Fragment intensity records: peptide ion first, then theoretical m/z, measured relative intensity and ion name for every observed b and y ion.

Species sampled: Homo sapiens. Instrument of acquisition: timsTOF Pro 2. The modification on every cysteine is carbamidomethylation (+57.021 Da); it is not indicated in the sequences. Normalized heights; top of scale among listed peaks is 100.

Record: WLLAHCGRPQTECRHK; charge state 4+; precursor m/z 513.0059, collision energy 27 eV
610.311/100 = b10²⁺
300.171/21 = b2
660.835/18 = b11²⁺
634.817/18 = y10²⁺
729.346/18 = y5
413.255/17 = b3
600.303/16 = y4
546.282/16 = b9²⁺
783.362/15 = y12²⁺
714.833/12 = y11²⁺
830.394/11 = y6
958.452/8 = y7

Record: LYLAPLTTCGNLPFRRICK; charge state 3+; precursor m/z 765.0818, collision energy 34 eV
916.985/100 = y15²⁺
1009.045/57 = y17²⁺
952.503/56 = y16²⁺
277.155/55 = b2
811.916/51 = y13²⁺
545.321/39 = y8²⁺
1090.577/35 = y18²⁺
390.239/30 = b3
630.853/28 = y10²⁺
772.460/21 = b7
868.458/21 = y14²⁺
461.276/20 = b4
558.329/20 = b5
1090.560/6 = b10

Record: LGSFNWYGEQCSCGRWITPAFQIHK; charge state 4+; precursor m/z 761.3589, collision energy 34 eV
850.938/100 = y14²⁺
672.383/54 = y5
420.740/52 = y7²⁺
258.145/50 = b3
994.912/50 = b16²⁺
397.256/50 = y3
1088.015/49 = y18²⁺
840.473/46 = y7
807.422/45 = y13²⁺
519.256/44 = b5
1169.546/44 = y19²⁺
471.264/43 = y8²⁺
705.336/41 = b6
994.983/41 = y16²⁺
925.420/39 = b8
930.953/38 = y15²⁺
284.172/37 = y2
525.314/37 = y4
727.407/35 = y12²⁺
405.213/32 = b4
868.399/27 = b7
1059.504/26 = y17²⁺
941.520/25 = y8
1259.557/25 = b21²⁺
1101.978/23 = b18²⁺
743.420/20 = y6
1054.463/16 = b9

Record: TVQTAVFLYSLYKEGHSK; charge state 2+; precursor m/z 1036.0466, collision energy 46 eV
747.404/100 = b7
961.510/98 = y8
1324.690/94 = y11
685.363/77 = y6
1211.605/74 = y10
557.268/66 = y5
1471.758/48 = y12
1048.542/39 = y9
428.225/36 = y4
860.488/36 = b8
600.335/27 = b6

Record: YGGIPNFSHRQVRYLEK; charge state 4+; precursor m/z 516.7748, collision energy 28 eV
788.921/100 = y12²⁺
837.447/79 = y13²⁺
658.365/77 = y10²⁺
629.310/75 = b11²⁺
278.114/62 = b3
468.269/59 = y7²⁺
602.293/55 = b6
838.426/53 = b14²⁺
552.303/51 = y4
731.899/40 = y11²⁺
807.472/34 = y6

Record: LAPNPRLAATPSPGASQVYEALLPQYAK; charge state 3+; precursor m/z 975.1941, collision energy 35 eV
606.325/100 = y5
959.999/72 = y18²⁺
755.401/67 = y13²⁺
832.493/59 = y7
1159.629/59 = b23²⁺
1195.636/53 = y10
1103.087/48 = b22²⁺
946.505/47 = b19²⁺
1011.026/47 = b20²⁺
1272.184/47 = b25²⁺
1321.700/45 = y25²⁺
707.894/43 = b15²⁺
381.213/42 = y3
833.499/42 = b8
864.973/41 = b18²⁺
815.439/40 = b17²⁺
903.530/39 = y8
867.957/38 = y16²⁺
1005.584/38 = b10
1370.227/37 = y26²⁺
1294.704/33 = y11
1422.763/32 = y12
1501.812/30 = b16
904.536/30 = b9
719.409/28 = y6
1389.235/28 = b27²⁺
1343.743/27 = b14
762.462/26 = b7
1189.669/22 = b12
1032.572/21 = y9

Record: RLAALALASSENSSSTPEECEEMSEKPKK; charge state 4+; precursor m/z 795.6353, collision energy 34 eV
1200.512/100 = y21²⁺
372.261/98 = y3
948.422/97 = y16²⁺
355.240/79 = b7²⁺
596.388/69 = b6
709.472/62 = b7
991.938/61 = y17²⁺
390.758/59 = b8²⁺
642.849/58 = b13²⁺
412.267/54 = b4
1265.586/51 = y10
434.274/50 = b9²⁺
1113.480/49 = y19²⁺
275.208/47 = y2
716.430/47 = y6
780.509/46 = b8
810.866/46 = y13²⁺
1156.996/45 = y20²⁺
686.365/44 = b14²⁺
954.573/43 = b10
1048.959/41 = y18²⁺
1083.616/40 = b11
525.351/29 = b5
1105.556/28 = y9
1236.031/28 = y22²⁺
867.541/25 = b9

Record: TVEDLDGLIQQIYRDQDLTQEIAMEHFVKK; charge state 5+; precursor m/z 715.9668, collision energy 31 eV
843.409/100 = b8
730.882/86 = y12²⁺
966.480/82 = y16²⁺
730.325/73 = b7
1102.608/69 = y9
673.304/58 = b6
956.494/37 = b9

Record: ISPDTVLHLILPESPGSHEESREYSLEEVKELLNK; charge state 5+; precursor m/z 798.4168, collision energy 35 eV
372.734/100 = y6²⁺
976.546/97 = b9
545.319/86 = b10²⁺
488.777/83 = b9²⁺
1076.550/75 = b20²⁺
601.861/72 = b11²⁺
797.422/71 = y13²⁺
374.240/64 = y3
487.324/57 = y4
244.166/56 = y4²⁺
1089.630/56 = b10
413.203/47 = b4
613.319/46 = b6
863.462/44 = b8
972.572/31 = y8
1393.678/31 = y24²⁺
1464.794/30 = y12
261.156/29 = y2
1202.714/15 = b11
1120.066/6 = b21²⁺

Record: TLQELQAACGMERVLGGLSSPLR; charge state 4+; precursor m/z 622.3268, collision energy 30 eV
784.420/100 = b7
887.459/84 = y17²⁺
951.488/77 = y18²⁺
1008.006/71 = b19²⁺
1008.030/71 = y19²⁺
1051.522/54 = b20²⁺
1072.509/54 = b10
585.324/23 = b5
713.383/13 = b6

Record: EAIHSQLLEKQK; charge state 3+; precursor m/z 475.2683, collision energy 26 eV
555.817/100 = y9²⁺
532.309/66 = y4
645.393/57 = y5
487.287/51 = y8²⁺
647.878/48 = y11²⁺
323.200/45 = y5²⁺
666.321/44 = b6
451.230/39 = b4
575.317/35 = b10²⁺
403.266/34 = y3
379.742/31 = y6²⁺
758.477/29 = y6
612.359/27 = y10²⁺
779.405/27 = b7
892.489/26 = b8
973.568/21 = y8
886.536/19 = y7